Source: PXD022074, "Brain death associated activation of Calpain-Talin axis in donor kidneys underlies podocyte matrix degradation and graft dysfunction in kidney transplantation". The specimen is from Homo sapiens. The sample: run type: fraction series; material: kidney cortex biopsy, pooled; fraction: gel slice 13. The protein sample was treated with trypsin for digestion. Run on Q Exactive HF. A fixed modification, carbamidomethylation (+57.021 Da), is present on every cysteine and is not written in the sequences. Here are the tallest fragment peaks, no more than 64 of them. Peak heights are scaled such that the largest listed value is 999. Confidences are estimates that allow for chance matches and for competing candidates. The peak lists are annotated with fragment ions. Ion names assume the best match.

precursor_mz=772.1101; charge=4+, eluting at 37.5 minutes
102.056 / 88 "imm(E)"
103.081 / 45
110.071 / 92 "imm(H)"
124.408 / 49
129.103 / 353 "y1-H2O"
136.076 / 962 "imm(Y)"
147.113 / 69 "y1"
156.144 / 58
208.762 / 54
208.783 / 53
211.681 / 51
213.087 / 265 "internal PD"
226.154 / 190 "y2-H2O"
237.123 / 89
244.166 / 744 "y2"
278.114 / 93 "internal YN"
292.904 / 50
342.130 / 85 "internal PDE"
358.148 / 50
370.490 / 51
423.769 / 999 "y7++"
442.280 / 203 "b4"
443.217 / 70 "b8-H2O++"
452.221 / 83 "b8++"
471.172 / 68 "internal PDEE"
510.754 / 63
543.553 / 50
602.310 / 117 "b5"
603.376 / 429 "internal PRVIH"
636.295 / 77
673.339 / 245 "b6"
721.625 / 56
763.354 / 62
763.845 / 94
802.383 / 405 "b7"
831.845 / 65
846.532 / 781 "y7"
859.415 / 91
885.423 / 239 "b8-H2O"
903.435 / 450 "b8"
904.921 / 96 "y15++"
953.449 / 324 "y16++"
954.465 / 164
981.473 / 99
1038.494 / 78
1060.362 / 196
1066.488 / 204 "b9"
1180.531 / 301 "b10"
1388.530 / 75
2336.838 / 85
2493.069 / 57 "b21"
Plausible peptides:
#1 RVSVCAETYNPDEEEEDTDPRVIHPK - 90%
PTMs: only the fixed ones; Calculated mass: 3084.4095 Da; Share of listed intensity explained: 82%; Cleavages seen: 12 of 25; Source protein: cAMP-dependent protein kinase type II-alpha regulatory subunit (PRKAR2A, P13861); Location: 97-122; Protein's organism: Homo sapiens